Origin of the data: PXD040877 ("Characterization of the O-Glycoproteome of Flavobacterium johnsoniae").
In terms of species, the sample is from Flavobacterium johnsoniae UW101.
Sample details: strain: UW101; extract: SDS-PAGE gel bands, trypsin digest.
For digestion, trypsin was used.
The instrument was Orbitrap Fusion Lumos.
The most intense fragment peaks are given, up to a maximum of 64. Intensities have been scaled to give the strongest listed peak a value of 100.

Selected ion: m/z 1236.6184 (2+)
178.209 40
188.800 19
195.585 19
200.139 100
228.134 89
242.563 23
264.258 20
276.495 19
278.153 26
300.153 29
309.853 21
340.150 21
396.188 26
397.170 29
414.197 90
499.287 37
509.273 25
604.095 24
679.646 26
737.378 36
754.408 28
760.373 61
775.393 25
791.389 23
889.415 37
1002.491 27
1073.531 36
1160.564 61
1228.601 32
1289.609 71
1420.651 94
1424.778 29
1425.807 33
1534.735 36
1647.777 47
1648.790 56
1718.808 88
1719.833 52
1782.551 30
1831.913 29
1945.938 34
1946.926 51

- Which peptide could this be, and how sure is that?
  NIEGINLANLMESAIENRPDMK (90%)

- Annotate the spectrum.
  a2 = 200.139, b2 = 228.134, y2 = 278.153, internal IEG = 300.153, b3-NH3 = 340.150, b4-H2O = 396.188, b4-NH3 = 397.170, b4 = 414.197, b5-H2O = 509.273, b7-NH3 = 737.378, b7 = 754.408, y6 = 760.373, y7 = 889.415, y8 = 1002.491, y9 = 1073.531, y10 = 1160.564, y11 = 1289.609, y12 = 1420.651, y14 = 1647.777, y14 M+1 = 1648.790, y15 = 1718.808, y16 = 1831.913, y17 = 1945.938, y17 M+1 = 1946.926

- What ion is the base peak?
  m/z 200.139 is a2: the first 2 residues (NI), charge 1+, minus CO.

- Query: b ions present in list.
  b2, b4 and b7.

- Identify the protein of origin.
  Outer membrane efflux protein (Fjoh_4293, A5FBX4), residues 224 to 245.

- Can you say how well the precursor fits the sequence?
  The calculated m/z comes out at 1236.6147, for an error of +3.0 ppm.